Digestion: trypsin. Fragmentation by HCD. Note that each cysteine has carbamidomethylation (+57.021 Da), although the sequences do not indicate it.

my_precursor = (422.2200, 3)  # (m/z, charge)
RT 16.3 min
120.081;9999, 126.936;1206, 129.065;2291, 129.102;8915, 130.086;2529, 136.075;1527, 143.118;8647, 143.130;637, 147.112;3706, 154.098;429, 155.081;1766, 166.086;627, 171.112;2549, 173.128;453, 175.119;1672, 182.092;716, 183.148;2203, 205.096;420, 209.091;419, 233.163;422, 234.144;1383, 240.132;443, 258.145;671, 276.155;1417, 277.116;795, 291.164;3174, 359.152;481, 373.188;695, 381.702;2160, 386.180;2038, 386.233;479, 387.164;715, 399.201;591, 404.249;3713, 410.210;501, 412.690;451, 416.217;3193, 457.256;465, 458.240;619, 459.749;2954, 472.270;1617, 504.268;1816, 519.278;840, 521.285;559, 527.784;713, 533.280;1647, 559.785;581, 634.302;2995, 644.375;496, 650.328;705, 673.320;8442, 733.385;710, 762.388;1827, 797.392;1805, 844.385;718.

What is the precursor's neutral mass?
With 1.00728 as the proton mass, (m/z − 1.00728) × 3 = 1263.638 Da.

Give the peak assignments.
120.081 → immonium F
129.102 → y1-H2O
130.086 → y1-NH3
143.118 → int(IG-CO)
147.112 → y1
171.112 → int(IG)
182.092 → b2-H2O
205.096 → int(FG)
234.144 → y2
240.132 → int(IGS-H2O)
258.145 → int(IGS)
291.164 → y3
359.152 → int(KDD)
373.188 → y7-NH3^2
381.702 → y7^2
386.180 → b4-H2O
387.164 → b4-NH3
404.249 → y4
416.217 → precursor-H2O^3
459.749 → y9^2
519.278 → y5
533.280 → y10^2
634.302 → y6
844.385 → b8-NH3

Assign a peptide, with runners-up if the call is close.
* QAFGVKDDIGSK, very likely

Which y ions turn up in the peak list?
y1, y2, y3, y4, y5, y6, y7, y9 and y10.

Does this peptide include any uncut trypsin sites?
1: after K6.

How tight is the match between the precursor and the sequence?
Calculated m/z 422.2226 implies an error of -6.1 ppm.